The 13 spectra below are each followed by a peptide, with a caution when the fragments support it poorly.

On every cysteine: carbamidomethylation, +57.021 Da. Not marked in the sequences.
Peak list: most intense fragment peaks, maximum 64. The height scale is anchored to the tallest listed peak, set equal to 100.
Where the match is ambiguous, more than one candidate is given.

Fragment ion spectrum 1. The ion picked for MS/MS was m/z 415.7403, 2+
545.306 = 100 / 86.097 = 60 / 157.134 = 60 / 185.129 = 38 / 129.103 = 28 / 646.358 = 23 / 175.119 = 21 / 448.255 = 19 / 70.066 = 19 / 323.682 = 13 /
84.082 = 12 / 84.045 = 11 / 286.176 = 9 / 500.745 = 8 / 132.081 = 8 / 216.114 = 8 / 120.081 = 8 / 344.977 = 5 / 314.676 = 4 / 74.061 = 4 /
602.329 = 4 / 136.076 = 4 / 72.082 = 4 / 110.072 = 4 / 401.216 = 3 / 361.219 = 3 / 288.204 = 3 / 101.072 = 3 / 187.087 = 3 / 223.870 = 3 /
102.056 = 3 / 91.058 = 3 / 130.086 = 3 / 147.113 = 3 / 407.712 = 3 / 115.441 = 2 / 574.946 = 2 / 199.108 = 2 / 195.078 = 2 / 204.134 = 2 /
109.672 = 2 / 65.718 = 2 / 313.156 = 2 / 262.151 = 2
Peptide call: ALTPPFGK, probability 0.55
Peak labels:
545.306 = 100 [y5] / 86.097 = 60 [imm(L/I)] / 157.134 = 60 [a2] / 185.129 = 38 [b2] / 129.103 = 28 [y1-H2O] / 646.358 = 23 [y6] / 175.119 = 21 [unknown] / 448.255 = 19 [y4] / 70.066 = 19 [imm(P)] / 323.682 = 13 [y6++] /
84.082 = 12 [imm(K-NH3)] / 84.045 = 11 [unknown] / 286.176 = 9 [b3] / 500.745 = 8 [unknown] / 132.081 = 8 [unknown] / 216.114 = 8 [y4-NH3++] / 120.081 = 8 [imm(F)] / 344.977 = 5 [unknown] / 314.676 = 4 [y6-H2O++] / 74.061 = 4 [imm(T)] /
602.329 = 4 [unknown] / 136.076 = 4 [unknown] / 72.082 = 4 [unknown] / 110.072 = 4 [unknown] / 401.216 = 3 [unknown] / 361.219 = 3 [unknown] / 288.204 = 3 [unknown] / 101.072 = 3 [unknown] / 187.087 = 3 [unknown] / 223.870 = 3 [unknown] /
102.056 = 3 [unknown] / 91.058 = 3 [unknown] / 130.086 = 3 [y1-NH3] / 147.113 = 3 [y1] / 407.712 = 3 [unknown] / 115.441 = 2 [unknown] / 574.946 = 2 [unknown] / 199.108 = 2 [internal-TP] / 195.078 = 2 [unknown] / 204.134 = 2 [y2] /
109.672 = 2 [unknown] / 65.718 = 2 [unknown] / 313.156 = 2 [unknown] / 262.151 = 2 [unknown]

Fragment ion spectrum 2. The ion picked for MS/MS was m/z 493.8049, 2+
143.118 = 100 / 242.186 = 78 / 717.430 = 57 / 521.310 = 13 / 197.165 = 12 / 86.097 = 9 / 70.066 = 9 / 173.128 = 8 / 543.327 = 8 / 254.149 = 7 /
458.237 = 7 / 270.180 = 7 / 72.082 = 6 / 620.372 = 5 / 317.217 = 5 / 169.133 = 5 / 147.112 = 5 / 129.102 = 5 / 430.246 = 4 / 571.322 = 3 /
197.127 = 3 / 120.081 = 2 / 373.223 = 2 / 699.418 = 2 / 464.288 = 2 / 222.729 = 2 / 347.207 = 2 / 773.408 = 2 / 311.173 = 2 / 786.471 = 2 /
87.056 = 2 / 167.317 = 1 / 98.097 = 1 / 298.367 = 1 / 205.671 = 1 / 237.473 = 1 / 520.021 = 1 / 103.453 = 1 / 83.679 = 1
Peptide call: none found

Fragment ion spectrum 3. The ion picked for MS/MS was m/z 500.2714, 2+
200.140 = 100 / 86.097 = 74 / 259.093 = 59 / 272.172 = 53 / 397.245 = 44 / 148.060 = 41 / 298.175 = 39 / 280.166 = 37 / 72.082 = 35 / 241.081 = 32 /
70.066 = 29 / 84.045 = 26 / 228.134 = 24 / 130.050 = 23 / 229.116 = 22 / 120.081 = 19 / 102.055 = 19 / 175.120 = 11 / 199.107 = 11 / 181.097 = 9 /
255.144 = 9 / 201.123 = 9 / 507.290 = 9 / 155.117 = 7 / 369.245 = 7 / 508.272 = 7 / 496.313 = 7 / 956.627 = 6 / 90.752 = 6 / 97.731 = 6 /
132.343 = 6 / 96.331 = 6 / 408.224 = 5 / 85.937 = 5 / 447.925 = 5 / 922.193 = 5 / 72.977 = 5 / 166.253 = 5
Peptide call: not identified

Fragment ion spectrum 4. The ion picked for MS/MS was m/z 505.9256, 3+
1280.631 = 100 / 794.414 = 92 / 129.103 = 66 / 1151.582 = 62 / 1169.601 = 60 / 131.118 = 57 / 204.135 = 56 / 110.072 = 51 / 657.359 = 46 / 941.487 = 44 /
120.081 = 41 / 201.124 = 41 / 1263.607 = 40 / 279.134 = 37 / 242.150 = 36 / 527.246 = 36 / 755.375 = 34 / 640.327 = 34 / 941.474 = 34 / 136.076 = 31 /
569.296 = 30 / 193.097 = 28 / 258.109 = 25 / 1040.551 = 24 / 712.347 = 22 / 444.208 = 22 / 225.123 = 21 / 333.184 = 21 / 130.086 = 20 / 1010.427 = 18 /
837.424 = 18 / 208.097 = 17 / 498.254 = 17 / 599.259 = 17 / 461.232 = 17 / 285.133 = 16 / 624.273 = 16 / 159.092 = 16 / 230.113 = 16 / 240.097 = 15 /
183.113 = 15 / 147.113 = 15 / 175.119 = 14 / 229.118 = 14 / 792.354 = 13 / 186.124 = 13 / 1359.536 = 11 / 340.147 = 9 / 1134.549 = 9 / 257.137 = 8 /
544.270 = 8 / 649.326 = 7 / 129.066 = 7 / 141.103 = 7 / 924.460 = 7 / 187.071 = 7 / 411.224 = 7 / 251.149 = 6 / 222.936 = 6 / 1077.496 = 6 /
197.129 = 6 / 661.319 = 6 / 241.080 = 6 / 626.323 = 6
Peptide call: unidentified

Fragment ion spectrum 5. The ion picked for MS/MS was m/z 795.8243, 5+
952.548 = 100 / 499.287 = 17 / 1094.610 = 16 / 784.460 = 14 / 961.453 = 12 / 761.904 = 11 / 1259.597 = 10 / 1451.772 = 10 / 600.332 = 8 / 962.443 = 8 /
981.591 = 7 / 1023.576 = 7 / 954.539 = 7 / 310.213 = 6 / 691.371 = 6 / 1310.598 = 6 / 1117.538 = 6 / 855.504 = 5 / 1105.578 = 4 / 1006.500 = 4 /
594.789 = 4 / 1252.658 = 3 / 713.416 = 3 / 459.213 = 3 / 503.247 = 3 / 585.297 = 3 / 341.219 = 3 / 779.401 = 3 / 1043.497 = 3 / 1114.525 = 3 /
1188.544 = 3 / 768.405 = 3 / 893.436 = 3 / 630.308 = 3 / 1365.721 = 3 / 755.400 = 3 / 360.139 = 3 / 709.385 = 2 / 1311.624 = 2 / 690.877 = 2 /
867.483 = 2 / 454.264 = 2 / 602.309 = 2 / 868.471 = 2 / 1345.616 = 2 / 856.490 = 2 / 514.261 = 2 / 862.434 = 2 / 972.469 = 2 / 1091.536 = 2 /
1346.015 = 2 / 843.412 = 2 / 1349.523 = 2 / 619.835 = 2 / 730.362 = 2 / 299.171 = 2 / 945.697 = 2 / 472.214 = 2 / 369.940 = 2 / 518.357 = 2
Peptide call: unassigned

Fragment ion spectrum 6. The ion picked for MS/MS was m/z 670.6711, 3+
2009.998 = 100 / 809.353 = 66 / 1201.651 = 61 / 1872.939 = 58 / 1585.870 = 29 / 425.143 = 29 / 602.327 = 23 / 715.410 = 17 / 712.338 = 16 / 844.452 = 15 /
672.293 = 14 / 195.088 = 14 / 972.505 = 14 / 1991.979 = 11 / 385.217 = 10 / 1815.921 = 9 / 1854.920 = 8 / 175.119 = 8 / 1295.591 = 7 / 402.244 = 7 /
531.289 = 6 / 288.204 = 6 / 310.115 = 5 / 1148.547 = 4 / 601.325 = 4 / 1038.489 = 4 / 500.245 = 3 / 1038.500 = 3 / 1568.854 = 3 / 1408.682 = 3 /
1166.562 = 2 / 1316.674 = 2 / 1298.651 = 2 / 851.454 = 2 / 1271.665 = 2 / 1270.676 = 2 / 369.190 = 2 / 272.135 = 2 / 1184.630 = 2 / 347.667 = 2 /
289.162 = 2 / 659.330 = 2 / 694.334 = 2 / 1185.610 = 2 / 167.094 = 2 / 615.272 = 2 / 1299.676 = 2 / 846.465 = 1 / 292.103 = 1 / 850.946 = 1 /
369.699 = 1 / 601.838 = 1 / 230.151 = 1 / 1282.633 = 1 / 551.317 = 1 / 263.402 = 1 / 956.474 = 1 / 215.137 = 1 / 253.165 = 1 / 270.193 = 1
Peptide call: no reliable match

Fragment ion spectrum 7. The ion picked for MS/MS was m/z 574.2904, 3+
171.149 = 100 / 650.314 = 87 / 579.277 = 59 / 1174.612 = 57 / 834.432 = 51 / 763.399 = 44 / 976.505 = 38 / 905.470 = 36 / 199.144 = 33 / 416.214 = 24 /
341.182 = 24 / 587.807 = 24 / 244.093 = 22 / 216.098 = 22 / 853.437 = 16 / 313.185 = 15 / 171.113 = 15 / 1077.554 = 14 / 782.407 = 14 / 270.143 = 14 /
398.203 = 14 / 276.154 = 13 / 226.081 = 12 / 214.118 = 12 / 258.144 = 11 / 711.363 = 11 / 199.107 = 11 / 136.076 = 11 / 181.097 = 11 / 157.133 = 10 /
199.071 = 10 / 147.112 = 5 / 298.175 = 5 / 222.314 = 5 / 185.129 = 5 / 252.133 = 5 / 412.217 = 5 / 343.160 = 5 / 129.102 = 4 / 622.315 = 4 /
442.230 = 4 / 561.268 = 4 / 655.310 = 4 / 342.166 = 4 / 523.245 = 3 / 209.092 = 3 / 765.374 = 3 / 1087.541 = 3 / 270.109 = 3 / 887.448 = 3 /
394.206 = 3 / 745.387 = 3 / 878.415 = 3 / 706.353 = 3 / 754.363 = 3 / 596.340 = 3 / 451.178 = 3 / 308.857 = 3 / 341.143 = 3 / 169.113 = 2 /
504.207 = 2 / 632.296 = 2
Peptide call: unknown

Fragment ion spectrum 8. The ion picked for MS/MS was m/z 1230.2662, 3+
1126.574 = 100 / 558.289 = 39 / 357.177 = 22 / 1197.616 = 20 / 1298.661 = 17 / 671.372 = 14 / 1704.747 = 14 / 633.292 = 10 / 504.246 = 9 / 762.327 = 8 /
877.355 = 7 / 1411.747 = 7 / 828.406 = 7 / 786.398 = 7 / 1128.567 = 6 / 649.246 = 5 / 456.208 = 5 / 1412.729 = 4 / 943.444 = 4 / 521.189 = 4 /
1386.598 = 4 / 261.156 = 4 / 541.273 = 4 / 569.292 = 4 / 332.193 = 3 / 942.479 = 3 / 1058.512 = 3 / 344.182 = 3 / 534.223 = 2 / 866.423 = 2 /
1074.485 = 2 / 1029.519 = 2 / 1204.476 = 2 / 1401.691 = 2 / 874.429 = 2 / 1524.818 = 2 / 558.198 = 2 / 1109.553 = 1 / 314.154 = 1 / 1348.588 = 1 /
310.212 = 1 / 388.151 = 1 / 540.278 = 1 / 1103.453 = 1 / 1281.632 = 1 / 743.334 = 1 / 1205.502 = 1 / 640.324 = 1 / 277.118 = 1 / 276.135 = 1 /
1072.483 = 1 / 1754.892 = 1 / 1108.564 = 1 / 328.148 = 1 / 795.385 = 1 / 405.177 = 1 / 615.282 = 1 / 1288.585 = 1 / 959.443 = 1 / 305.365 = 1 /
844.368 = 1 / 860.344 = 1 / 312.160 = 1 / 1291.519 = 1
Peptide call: DIQFEEDPETSISNVMVTELITAPSGVDLPEANK, probability 0.99
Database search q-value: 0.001; From protein: Inosine-5'-monophosphate dehydrogenase (BJF96_g4353, A0A444S9X2); Protein's organism: Verticillium dahliae
Peak labels:
1126.574 = 100 [y11] / 558.289 = 39 [y5] / 357.177 = 22 [b3] / 1197.616 = 20 [y12] / 1298.661 = 17 [y13] / 671.372 = 14 [y6] / 1704.747 = 14 [b15] / 633.292 = 10 [b5] / 504.246 = 9 [b4] / 762.327 = 8 [b6] /
877.355 = 7 [b7] / 1411.747 = 7 [y14] / 828.406 = 7 [unknown] / 786.398 = 7 [y7] / 1128.567 = 6 [unknown] / 649.246 = 5 [unknown] / 456.208 = 5 [internal-PSGVD] / 1412.729 = 4 [unknown] / 943.444 = 4 [unknown] / 521.189 = 4 [internal-FEED] /
1386.598 = 4 [b12-H2O] / 261.156 = 4 [y2] / 541.273 = 4 [unknown] / 569.292 = 4 [internal-PSGVDL] / 332.193 = 3 [y3] / 942.479 = 3 [y9] / 1058.512 = 3 [unknown] / 344.182 = 3 [internal-TEL] / 534.223 = 2 [internal-QFEE] / 866.423 = 2 [unknown] /
1074.485 = 2 [unknown] / 1029.519 = 2 [y10] / 1204.476 = 2 [unknown] / 1401.691 = 2 [unknown] / 874.429 = 2 [unknown] / 1524.818 = 2 [y15] / 558.198 = 2 [unknown] / 1109.553 = 1 [y11-NH3] / 314.154 = 1 [unknown] / 1348.588 = 1 [unknown] /
310.212 = 1 [unknown] / 388.151 = 1 [unknown] / 540.278 = 1 [y5-H2O] / 1103.453 = 1 [b9] / 1281.632 = 1 [y13-NH3] / 743.334 = 1 [unknown] / 1205.502 = 1 [unknown] / 640.324 = 1 [unknown] / 277.118 = 1 [internal-FE] / 276.135 = 1 [internal-QF] /
1072.483 = 1 [unknown] / 1754.892 = 1 [y17] / 1108.564 = 1 [y11-H2O] / 328.148 = 1 [internal-PET] / 795.385 = 1 [unknown] / 405.177 = 1 [internal-QFE] / 615.282 = 1 [b5-H2O] / 1288.585 = 1 [unknown] / 959.443 = 1 [unknown] / 305.365 = 1 [unknown] /
844.368 = 1 [unknown] / 860.344 = 1 [b7-NH3] / 312.160 = 1 [unknown] / 1291.519 = 1 [b11]

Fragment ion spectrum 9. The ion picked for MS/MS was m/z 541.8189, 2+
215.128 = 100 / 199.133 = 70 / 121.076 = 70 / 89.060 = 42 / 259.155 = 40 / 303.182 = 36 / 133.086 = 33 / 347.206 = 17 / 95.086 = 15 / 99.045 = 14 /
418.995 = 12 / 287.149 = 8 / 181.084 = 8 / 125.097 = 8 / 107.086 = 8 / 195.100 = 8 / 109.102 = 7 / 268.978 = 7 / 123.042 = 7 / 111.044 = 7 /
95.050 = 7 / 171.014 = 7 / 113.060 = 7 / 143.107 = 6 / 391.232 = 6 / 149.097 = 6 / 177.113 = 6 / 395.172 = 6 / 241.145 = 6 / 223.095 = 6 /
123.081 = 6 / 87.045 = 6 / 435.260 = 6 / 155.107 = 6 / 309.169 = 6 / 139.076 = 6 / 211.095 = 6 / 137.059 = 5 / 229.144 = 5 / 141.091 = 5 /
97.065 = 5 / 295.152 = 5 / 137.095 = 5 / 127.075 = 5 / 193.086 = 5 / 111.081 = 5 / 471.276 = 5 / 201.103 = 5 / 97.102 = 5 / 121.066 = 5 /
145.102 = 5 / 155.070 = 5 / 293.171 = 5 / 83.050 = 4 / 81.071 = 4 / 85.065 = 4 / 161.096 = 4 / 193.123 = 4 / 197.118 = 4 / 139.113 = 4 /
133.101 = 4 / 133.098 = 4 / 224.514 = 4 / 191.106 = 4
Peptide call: unknown

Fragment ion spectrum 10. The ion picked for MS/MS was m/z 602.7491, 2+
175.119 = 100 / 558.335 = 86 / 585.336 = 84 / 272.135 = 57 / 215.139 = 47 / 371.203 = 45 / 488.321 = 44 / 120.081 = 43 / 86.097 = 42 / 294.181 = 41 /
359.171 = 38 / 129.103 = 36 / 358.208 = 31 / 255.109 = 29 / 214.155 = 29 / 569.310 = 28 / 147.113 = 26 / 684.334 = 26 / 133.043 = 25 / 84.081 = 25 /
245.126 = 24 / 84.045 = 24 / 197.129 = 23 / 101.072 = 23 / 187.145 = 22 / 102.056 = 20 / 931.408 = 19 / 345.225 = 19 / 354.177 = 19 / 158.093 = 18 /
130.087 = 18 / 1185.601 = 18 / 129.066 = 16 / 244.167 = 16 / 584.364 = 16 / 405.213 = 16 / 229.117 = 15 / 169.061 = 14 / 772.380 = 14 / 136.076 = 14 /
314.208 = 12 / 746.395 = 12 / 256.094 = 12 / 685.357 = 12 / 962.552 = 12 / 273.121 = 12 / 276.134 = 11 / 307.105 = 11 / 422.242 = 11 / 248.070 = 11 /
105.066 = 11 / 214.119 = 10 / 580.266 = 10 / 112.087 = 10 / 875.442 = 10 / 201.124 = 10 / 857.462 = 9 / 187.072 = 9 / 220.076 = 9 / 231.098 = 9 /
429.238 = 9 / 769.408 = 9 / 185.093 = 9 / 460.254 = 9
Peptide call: none found

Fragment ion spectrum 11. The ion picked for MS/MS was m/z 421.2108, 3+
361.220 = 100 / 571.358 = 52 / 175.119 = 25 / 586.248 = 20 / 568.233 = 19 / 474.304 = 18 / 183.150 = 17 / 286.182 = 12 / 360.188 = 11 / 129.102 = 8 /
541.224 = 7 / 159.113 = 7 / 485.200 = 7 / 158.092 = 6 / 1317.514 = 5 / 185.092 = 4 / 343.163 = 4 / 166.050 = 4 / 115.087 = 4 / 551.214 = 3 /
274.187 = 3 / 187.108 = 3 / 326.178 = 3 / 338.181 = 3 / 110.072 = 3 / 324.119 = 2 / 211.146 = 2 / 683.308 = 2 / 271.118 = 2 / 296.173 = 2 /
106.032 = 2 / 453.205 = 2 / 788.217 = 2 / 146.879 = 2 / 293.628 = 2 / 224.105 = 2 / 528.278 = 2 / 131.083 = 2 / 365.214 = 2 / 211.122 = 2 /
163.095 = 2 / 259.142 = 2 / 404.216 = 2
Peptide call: no confident match

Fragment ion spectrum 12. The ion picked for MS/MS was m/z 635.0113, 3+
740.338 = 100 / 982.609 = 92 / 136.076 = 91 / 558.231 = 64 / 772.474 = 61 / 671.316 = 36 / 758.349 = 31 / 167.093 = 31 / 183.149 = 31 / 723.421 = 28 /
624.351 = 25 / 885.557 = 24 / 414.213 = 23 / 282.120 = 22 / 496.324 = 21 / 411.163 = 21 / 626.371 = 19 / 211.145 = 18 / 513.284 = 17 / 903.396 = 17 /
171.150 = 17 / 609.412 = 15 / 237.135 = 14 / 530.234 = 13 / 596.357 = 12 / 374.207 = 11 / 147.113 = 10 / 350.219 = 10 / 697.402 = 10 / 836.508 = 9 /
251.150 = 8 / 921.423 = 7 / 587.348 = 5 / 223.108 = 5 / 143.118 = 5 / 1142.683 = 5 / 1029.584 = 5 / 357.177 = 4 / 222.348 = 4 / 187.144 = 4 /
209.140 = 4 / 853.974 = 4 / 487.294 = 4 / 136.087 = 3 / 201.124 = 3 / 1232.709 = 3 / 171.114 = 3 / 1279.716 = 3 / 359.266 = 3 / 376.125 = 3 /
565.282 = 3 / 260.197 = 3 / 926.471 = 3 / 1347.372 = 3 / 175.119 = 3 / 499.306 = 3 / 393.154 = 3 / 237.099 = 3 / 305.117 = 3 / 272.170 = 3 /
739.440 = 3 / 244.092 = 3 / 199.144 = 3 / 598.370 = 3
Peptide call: no reliable match

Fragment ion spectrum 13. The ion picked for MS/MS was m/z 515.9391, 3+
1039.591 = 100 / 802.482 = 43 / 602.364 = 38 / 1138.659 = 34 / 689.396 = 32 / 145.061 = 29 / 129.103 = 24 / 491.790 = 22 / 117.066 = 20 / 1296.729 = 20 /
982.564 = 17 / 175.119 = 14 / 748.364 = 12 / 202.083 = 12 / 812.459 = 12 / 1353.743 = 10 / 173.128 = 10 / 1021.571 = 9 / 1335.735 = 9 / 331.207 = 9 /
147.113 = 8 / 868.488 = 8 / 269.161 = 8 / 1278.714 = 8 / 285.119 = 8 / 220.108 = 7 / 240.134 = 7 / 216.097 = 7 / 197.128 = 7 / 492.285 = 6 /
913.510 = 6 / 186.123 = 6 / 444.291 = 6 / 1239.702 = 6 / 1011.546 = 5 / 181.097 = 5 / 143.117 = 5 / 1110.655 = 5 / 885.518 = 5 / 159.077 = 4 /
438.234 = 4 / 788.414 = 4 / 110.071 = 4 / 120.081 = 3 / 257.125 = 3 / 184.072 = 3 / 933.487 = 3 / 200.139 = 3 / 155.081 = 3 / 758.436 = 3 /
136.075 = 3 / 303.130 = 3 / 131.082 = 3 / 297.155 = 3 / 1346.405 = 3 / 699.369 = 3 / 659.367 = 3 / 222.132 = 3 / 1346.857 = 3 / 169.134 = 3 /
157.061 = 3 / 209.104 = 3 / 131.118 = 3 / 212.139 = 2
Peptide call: no reliable match

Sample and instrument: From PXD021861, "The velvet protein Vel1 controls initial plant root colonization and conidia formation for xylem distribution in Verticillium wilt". Sampled organism(s): Verticillium dahliae JR2. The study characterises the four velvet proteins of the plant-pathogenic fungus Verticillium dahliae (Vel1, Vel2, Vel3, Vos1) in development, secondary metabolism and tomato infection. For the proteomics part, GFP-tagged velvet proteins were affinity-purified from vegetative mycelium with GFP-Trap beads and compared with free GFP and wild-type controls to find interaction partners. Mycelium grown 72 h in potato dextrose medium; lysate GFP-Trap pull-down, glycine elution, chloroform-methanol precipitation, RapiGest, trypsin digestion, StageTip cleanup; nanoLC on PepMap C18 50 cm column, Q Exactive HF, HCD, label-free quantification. Proteins were digested with trypsin. Instrument = Q Exactive HF. Fragments with a clear isotope pattern were recalculated as singly charged ions.